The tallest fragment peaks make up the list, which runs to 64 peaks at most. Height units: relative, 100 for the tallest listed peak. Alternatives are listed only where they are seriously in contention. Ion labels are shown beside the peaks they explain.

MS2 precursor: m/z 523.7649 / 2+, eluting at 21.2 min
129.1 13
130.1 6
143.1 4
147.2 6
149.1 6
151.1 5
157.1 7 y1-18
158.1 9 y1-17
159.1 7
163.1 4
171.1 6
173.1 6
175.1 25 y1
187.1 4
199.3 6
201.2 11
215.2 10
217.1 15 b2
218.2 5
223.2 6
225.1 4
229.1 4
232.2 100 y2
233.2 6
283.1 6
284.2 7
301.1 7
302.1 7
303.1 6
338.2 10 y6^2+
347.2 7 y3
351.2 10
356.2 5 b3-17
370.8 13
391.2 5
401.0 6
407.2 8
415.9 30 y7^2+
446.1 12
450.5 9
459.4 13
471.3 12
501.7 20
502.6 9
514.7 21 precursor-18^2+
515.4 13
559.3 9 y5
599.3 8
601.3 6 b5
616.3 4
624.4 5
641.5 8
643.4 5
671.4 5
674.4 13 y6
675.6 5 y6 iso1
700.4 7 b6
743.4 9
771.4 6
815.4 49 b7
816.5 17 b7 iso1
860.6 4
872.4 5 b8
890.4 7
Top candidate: TDRDIVDGR
Conf.: 99%
Modifications: none | Calculated monoisotopic mass: 1045.5152 Da | Precursor mass error: +0.0 ppm | Matched intensity: 50% | Bond coverage: 7 of 8 | Precursor neutral mass: 1045.515 Da | Order not fixed by the main ion series: T1-D2

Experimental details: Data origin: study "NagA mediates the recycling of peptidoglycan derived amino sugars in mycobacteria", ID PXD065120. The sample material stems from Mycolicibacterium smegmatis. Experimental condition: material: whole cells; medium: Middlebrook 7H9; time: mid-exponential phase (OD600 0.8); genotype: wild type. Enzyme: trypsin. Spectrometer: Orbitrap Fusion. Fragment tolerance: 0.5 m/z.